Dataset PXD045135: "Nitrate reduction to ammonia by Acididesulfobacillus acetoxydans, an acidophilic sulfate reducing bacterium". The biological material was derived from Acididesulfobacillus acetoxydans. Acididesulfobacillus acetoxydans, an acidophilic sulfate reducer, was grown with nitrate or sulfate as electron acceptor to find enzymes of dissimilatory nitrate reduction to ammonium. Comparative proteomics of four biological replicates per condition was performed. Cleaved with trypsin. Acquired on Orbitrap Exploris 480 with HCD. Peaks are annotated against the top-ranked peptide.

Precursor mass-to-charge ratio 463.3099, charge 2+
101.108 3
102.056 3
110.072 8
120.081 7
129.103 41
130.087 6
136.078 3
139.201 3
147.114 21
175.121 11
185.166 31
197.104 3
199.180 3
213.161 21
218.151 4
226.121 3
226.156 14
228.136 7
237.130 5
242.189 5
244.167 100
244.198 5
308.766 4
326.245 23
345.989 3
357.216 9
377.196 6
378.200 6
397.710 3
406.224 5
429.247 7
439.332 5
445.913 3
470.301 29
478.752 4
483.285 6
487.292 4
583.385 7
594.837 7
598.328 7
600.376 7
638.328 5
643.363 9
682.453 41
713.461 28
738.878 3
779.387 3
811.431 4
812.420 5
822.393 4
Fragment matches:
147.114  y1 +K
244.167  y2 +P
487.292  y4 +KD
600.376  y5 +I
713.461  y6 +L
213.161  b2 +VI
326.245  b3 +L
439.332  b4 +I
682.453  b6 +KD
129.103  y1-H2O
130.087  y1-NH3
226.156  y2-H2O
185.166  a2
242.189  internal IK
357.216  internal IKD
470.301  internal LIKD
101.108  immonium K
Peptide: VILIKDPK [99%]
Mods: none | Elemental formula: C44H80N10O11 | Calculated monoisotopic mass: 924.6008 Da | Precursor mass error: +4.8 ppm | Source protein: Exopolysaccharide biosynthesis protein (DEACI_3783, A0A8S0WII6) | Location: 110-117 | Species: Acididesulfobacillus acetoxydans | Observed mass: 924.605 Da